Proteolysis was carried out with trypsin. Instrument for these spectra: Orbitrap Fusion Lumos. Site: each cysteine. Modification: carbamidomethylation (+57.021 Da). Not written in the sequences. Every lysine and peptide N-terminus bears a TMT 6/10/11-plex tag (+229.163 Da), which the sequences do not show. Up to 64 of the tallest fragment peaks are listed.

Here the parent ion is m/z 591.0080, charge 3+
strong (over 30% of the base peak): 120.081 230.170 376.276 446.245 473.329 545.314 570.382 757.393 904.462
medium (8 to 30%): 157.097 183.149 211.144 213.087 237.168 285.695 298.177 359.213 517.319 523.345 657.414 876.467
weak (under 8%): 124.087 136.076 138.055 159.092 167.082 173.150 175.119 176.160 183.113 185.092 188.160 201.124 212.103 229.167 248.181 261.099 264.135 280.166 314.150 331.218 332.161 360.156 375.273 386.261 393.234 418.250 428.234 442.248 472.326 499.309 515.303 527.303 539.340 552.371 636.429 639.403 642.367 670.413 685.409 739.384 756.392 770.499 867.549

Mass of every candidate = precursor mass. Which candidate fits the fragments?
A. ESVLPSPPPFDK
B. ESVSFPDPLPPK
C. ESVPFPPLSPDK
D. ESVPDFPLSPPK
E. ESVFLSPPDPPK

Select D (ESVPDFPLSPPK). The b and y ion matches total 4 for A, 9 for B, 5 for C, 14 for D and 9 for E.

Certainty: confident, 99%
Identified fragments: imm F = 120.081, int SP-CO = 157.097, int SP-H2O = 167.082, int LS-H2O = 183.113, int PL-CO = 183.149, int SP = 185.092, int LS = 201.124, int PL = 211.144, int PD = 213.087, intact tag = 230.170, y2++ = 237.168, int PLS-H2O = 280.166, y3++ = 285.695, int PLS = 298.177, a1 = 331.218, b1 = 359.213, int PDF = 360.156, y1 = 376.276, a2 = 418.250, b2-H2O = 428.234, b2 = 446.245, y2 = 473.329, a3 = 517.319, b3-H2O = 527.303, b3 = 545.314, y3-H2O = 552.371, y3 = 570.382, y4-H2O = 639.403, b4 = 642.367, y4 = 657.414, b5-H2O = 739.384, b5 = 757.393, y5 = 770.499, y6 = 867.549, a6 = 876.467, b6 = 904.462